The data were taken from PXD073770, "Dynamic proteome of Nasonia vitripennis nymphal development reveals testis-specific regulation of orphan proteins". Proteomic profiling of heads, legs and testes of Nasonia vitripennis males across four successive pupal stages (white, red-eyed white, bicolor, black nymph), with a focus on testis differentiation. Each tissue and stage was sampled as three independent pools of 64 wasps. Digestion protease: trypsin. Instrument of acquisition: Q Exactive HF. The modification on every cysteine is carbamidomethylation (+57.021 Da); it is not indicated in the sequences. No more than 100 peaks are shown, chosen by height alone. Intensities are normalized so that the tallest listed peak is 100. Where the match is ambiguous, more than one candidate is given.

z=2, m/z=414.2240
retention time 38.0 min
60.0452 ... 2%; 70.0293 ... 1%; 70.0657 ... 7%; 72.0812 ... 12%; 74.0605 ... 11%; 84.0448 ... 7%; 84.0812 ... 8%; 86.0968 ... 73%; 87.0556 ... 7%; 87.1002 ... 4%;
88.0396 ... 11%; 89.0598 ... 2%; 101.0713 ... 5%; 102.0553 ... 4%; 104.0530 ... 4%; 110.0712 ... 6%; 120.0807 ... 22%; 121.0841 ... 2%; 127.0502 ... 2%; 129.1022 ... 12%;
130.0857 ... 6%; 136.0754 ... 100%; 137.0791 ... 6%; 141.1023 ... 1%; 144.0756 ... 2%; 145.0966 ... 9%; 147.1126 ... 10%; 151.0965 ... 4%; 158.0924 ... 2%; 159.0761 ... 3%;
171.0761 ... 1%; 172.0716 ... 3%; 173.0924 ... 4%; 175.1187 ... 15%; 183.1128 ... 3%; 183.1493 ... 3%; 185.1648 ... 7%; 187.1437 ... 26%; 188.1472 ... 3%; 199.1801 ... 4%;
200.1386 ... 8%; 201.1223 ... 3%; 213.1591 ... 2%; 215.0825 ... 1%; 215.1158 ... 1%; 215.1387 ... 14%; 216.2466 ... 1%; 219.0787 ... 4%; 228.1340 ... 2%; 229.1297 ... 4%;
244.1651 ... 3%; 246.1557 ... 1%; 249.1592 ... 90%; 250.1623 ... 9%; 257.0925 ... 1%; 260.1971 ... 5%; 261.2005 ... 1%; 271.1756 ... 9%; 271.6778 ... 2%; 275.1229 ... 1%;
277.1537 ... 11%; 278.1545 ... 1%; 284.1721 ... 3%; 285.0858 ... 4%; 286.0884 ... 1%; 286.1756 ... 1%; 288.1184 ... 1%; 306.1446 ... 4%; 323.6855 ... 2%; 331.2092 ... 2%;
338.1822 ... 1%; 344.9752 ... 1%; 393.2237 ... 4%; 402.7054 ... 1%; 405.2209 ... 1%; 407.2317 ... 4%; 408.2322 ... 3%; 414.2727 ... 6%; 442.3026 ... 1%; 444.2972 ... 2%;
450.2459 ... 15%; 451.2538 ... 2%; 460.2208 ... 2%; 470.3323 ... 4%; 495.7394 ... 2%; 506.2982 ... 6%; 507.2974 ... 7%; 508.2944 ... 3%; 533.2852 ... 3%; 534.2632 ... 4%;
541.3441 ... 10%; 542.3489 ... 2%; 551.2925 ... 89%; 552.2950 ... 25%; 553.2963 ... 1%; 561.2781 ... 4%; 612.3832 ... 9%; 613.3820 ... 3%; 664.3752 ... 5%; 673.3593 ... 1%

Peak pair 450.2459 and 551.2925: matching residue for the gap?
The two peaks differ by 101.0466; this matches threonine (T), residue mass 101.0477.

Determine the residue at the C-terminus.
R = arginine.

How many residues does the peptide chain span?
The peptide has 7 residues.

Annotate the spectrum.
175.1187,y(1)
246.1557,y(2)
393.2237,y(3)
450.2459,y(4)
551.2925,y(5)
664.3752,y(6)
277.1537,b(2)
158.0924,y(1)-NH3
229.1297,y(2)-NH3
533.2852,y(5)-H2O
534.2632,y(5)-NH3
323.6855,y(6)-H2O++
249.1592,a(2)
405.2209,prec-H2O++
159.0761,internal TG
187.1437,internal IT-CO
215.1387,internal IT
306.1446,internal TGF
74.0605,T immonium
86.0968,L/I immonium
120.0807,F immonium
136.0754,Y immonium
87.1002,L/I immonium isotope
121.0841,F immonium isotope
137.0791,Y immonium isotope
188.1472,internal IT-CO isotope
250.1623,a(2) isotope
278.1545,b(2) isotope
451.2538,y(4) isotope
552.2950,y(5) isotope
553.2963,y(5) 2nd isotope

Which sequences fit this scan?
YITGFAR, firm, 99%